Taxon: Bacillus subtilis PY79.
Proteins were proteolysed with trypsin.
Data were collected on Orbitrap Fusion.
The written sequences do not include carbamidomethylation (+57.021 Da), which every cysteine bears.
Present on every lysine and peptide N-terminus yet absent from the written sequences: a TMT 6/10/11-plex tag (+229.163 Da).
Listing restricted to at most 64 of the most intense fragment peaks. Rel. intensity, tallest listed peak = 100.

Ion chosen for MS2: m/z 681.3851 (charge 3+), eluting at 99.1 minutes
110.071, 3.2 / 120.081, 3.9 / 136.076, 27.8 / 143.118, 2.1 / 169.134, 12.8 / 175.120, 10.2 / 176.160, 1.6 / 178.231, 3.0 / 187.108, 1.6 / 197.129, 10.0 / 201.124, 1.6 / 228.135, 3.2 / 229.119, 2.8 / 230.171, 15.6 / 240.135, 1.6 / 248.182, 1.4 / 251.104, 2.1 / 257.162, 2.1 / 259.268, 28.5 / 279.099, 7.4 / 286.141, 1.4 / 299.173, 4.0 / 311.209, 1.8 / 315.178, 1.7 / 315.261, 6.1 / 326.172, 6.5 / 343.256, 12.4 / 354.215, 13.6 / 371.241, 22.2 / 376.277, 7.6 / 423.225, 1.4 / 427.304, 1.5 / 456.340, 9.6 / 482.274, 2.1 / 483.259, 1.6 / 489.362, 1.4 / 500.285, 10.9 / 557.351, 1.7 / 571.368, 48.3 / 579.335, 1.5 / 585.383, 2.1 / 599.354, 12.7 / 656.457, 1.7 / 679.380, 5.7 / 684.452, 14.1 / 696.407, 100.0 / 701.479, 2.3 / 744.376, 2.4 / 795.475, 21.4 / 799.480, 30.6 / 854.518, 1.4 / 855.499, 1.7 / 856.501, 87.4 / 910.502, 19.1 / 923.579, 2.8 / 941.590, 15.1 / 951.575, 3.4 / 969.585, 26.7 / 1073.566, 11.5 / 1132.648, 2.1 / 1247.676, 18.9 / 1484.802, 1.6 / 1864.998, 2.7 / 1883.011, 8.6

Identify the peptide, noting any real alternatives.
ILDIN[Deamidated]GLYDVPVEPVR, probability 0.99

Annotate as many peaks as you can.
imm. Y = 136.076 | int(VP-CO) = 169.134 | y1 = 175.120 | int(VP) = 197.129 | int(LD-CO) = 201.124 | int(LD) = 229.119 | cleaved tag = 230.171 | int(YD-CO) = 251.104 | y2-NH3 = 257.162 | int(YD) = 279.099 | int(IN[Deamidated]G) = 286.141 | a1 = 315.261 | int(PVE) = 326.172 | b1 = 343.256 | y3-NH3 = 354.215 | y3 = 371.241 | int(PVEP) = 423.225 | b2 = 456.340 | y4-H2O = 482.274 | y4-NH3 = 483.259 | y4 = 500.285 | b3 = 571.368 | y5 = 599.354 | a4 = 656.457 | y6-NH3 = 679.380 | b4 = 684.452 | y6 = 696.407 | y7 = 795.475 | b5 = 799.480 | b6 = 856.501 | y8 = 910.502 | a7 = 941.590 | b7-H2O = 951.575 | b7 = 969.585 | y9 = 1073.566 | b8 = 1132.648 | b9 = 1247.676